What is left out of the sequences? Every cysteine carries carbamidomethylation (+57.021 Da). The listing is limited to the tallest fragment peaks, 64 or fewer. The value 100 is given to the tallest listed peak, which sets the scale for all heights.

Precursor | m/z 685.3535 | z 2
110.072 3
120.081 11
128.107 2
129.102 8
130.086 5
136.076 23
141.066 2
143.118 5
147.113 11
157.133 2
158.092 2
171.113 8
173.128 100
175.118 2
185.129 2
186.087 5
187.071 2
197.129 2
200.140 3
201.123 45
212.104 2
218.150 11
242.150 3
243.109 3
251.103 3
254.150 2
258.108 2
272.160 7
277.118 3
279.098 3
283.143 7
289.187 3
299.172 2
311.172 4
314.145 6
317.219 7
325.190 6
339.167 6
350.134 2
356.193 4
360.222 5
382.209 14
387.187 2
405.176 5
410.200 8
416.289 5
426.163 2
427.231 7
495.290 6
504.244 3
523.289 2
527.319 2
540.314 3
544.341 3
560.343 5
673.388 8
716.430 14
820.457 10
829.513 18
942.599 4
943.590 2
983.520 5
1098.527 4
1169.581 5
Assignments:
m/z 147.113: y1
m/z 218.150: y2
m/z 317.219: y3
m/z 416.289: y4
m/z 544.341: y5
m/z 673.388: y6
m/z 820.457: y7
m/z 983.520: y8
m/z 1169.581: y10
m/z 201.123: b2
m/z 272.160: b3
m/z 387.187: b4
m/z 129.102: y1-18
m/z 130.086: y1-17
m/z 200.140: y2-18
m/z 527.319: y5-17
m/z 254.150: b3-18
m/z 173.128: a2
m/z 143.118: internal VA-28
m/z 157.133: internal LA-28
m/z 171.113: internal VA
m/z 185.129: internal LA
m/z 187.071: internal AD
m/z 251.103: internal DY-28
m/z 258.108: internal EQ
m/z 277.118: internal FE
m/z 279.098: internal DY
m/z 350.134: internal ADY
m/z 405.176: internal FEQ
m/z 426.163: internal DYF
m/z 504.244: internal FEQV
m/z 120.081: immonium F
m/z 136.076: immonium Y
Peptide call: SLADYFEQVVAK
Certainty: 99%
Modified residues: none; Chemical formula: C63H96N14O20; Theoretical neutral mass: 1368.6925 Da; Error: -0.1 ppm; Share of listed intensity explained: 67%; Cleavages seen: 10 of 11; Observed mass: 1368.692 Da

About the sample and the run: Proteolysis was carried out with trypsin. Spectra were acquired on Q Exactive. Fragments with a clear isotope pattern were recalculated as singly charged ions.